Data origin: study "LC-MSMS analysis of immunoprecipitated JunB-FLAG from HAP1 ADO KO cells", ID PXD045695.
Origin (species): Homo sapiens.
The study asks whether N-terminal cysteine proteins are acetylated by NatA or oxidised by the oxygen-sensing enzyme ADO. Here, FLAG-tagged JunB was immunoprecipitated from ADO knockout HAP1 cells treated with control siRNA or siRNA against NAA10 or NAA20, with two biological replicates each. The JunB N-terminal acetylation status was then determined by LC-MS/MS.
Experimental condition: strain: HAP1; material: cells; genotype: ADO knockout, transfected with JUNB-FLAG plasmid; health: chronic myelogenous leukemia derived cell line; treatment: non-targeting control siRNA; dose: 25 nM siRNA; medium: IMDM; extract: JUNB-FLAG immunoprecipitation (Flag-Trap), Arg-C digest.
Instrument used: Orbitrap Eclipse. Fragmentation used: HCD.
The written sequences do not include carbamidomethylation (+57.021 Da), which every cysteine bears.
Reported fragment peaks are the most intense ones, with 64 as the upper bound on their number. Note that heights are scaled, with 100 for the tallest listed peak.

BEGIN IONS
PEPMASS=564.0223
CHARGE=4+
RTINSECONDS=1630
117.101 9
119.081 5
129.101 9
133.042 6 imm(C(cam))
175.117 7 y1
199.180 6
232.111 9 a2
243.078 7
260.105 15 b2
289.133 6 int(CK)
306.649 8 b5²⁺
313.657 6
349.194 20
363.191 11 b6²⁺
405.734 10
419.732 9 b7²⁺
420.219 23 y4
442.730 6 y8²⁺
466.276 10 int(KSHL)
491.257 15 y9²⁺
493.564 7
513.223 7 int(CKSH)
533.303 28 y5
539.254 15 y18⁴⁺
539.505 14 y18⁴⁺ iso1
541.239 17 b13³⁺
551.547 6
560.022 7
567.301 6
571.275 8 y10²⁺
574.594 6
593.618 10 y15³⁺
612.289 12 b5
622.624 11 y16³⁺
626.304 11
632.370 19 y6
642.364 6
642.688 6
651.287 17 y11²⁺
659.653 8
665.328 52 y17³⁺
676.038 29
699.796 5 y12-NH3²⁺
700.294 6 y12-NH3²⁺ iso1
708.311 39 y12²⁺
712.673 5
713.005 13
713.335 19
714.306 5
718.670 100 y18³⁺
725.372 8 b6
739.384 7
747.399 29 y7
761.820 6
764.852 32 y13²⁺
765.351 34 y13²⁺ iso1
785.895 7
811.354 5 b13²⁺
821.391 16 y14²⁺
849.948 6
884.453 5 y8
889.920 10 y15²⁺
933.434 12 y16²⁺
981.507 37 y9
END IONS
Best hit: VCKSHLLNCCPHDVLSGTR - near certain, 99%
Modified residues: only the fixed ones
Calculated mass: 2252.0613 Da
Explained intensity: 74%
Cleavages seen: 16 of 18
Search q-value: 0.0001
Protein: Putative RNA-binding protein Luc7-like 2 (LUC7L2, Q9Y383)
Protein positions: 35-53
Residues the ladder does not order: S16-T18